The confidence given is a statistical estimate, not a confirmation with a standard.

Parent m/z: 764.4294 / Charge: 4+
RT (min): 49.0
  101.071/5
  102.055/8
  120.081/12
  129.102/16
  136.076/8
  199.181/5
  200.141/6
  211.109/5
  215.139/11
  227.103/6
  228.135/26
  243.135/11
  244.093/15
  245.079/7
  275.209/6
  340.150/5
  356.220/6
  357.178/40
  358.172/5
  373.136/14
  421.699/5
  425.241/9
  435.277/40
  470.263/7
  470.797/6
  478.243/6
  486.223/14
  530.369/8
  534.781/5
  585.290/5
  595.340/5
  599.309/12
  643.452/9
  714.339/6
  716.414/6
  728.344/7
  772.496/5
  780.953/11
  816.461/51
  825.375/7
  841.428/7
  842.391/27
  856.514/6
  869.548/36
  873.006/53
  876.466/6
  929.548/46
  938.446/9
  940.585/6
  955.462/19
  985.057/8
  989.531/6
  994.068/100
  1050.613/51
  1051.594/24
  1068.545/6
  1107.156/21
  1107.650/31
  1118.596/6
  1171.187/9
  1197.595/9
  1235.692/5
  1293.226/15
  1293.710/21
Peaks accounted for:
275.21 y2 +KK
530.37 y5 +AAL
643.45 y6 +I
772.50 y7 +E
869.55 y8 +P
435.28 y8(2+)
940.59 y9 +A
470.80 y9(2+)
716.41 y13(2+)
780.95 y14(2+) +E
816.46 y15(2+) +A
873.01 y16(2+) +I
929.55 y17(2+) +L
994.07 y18(2+) +E
1050.61 y19(2+) +I
1107.16 y20(2+) +L
1171.19 y21(2+) +Q
1235.69 y22(2+) +E
1293.23 y23(2+) +D
228.14 b2 +IN
357.18 b3 +E
470.26 b4 +I
585.29 b5 +D
714.34 b6 +E
842.39 b7 +Q
1197.60 b10 +LIE
129.10 y1-H2O
985.06 y18-H2O(2+)
211.11 b2-NH3
340.15 b3-NH3
825.38 b7-NH3
938.45 b8-NH3
200.14 a2
215.14 internal-EI-CO
227.10 internal-PE
243.14 internal-EI
244.09 internal-NE
245.08 internal-DE
356.22 internal-LIE
373.14 internal-DEQ
486.22 internal-IDEQ
101.07 imm(Q)
102.06 imm(E)
120.08 imm(F)
1107.65 y20(2+)+i
Top candidate: INEIDEQLIELIAERTSFAPEIAALKK
Reliability: very high, 99%
Other candidates: none in contention
Mods: none
Molecular formula: C137H228N34O44
Explained intensity: 83%
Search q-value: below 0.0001
Protein match: Chorismate mutase (aroQ, Q6LZP6)
Stretches of unproven order: I1-N2, R15-F18, A23-L25

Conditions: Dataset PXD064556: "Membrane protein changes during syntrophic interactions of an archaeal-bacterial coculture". Organisms in this study: Nitratidesulfovibrio vulgaris str. Hildenborough and Methanococcus maripaludis S2. The sample: treatment: monoculture; material: whole cells; medium: CCMA medium, anaerobic, 37 °C; time: stationary phase. For digestion, trypsin was used. MS2 spectra: HCD, acquired on Orbitrap Exploris 480.